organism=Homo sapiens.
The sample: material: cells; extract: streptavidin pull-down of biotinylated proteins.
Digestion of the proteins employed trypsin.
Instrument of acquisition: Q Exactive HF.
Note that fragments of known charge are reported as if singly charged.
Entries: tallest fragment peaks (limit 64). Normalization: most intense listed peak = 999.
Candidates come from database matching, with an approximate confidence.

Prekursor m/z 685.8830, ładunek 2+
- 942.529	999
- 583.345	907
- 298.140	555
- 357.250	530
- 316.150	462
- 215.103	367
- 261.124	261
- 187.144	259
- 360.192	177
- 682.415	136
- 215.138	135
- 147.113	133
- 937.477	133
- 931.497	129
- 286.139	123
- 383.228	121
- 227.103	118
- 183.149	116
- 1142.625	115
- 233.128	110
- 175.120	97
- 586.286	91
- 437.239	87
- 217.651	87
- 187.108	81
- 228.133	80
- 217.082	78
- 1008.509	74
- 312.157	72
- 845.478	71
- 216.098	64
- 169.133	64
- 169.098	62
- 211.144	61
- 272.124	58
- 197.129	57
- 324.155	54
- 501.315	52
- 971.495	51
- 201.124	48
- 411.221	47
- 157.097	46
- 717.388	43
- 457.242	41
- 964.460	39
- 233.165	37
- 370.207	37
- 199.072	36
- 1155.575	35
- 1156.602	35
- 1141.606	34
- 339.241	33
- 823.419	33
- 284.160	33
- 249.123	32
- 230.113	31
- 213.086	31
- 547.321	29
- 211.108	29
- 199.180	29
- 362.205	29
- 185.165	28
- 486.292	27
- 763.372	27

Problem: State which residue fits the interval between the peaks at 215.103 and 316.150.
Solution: Subtraction gives 101.047, which matches the residue mass of threonine (T) (101.048).

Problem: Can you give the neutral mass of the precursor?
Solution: 1369.751 Da, the result of (m/z minus 1.00728) times 2.

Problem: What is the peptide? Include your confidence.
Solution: VDTLPYVPEPIK (very high)

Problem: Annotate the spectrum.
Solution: 147.113 is y1; 169.133 is int(VP-CO); 183.149 is int(LP-CO); 187.108 is a2; 187.144 is int(TL-CO); 197.129 is int(VP); 199.072 is int(DT-H2O); 211.144 is int(LP); 215.103 is b2; 215.138 is int(TL); 217.082 is int(DT); 227.103 is int(PE); 233.128 is int(PY-CO); 261.124 is int(PY); 298.140 is b3-H2O; 316.150 is b3; 324.155 is int(PEP); 339.241 is y3-H2O; 357.250 is y3; 360.192 is int(PYV); 411.221 is b4-H2O; 437.239 is int(PEPI); 457.242 is int(PYVP); 486.292 is y4; 583.345 is y5; 586.286 is int(PYVPE); 682.415 is y6; 845.478 is y7; 942.529 is y8